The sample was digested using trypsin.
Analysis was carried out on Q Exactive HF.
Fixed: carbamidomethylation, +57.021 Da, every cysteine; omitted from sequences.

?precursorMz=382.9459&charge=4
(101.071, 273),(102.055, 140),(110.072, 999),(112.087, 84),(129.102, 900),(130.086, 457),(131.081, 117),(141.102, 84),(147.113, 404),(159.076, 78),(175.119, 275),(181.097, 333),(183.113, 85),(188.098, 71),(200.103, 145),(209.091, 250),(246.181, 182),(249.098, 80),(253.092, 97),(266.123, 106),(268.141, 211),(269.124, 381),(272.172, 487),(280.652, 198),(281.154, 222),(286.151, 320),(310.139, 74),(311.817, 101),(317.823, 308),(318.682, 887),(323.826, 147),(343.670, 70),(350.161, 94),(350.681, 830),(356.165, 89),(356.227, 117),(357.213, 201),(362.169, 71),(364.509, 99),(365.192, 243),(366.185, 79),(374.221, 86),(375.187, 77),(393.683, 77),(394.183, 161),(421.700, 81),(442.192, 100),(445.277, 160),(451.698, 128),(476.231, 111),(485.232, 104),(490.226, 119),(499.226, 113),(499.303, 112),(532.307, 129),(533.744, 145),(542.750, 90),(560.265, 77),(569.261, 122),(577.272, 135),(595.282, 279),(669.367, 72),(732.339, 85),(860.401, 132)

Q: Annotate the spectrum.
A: y1 = 147.113 | y2 = 246.181 | y4 = 445.277 | y5 = 532.307 | y6 = 669.367 | b2 = 286.151 | b5 = 595.282 | b6 = 732.339 | b7 = 860.401 | b9 2+ = 542.750 | b9 3+ = 362.169 | y1-H2O = 129.102 | y1-NH3 = 130.086 | y3-H2O = 356.227 | y3-NH3 = 357.213 | b2-H2O = 268.141 | b2-NH3 = 269.124 | b3-H2O = 365.192 | b5-H2O = 577.272 | b7-H2O 2+ = 421.700 | b8-H2O 2+ = 490.226 | b9-H2O 2+ = 533.744 | b10-H2O 2+ = 569.261 | a1 = 102.055 | int(SA-CO) = 131.081 | int(SA) = 159.076 | int(AQ) = 200.103 | int(DH) = 253.092 | int(HQ) = 266.123 | int(PPD) = 310.139 | imm Q = 101.071 | imm H = 110.072 | imm R-NH3 = 112.087

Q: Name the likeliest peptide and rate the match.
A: ERPPDHQHSAQVK (99%)

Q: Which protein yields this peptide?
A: Extended synaptotagmin-2 (ESYT2, A0FGR8), residues 661 to 673.

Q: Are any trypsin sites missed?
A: It has none.

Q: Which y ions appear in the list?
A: y1, y2, y4, y5 and y6.

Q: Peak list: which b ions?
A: b2, b5, b6, b7 and b9.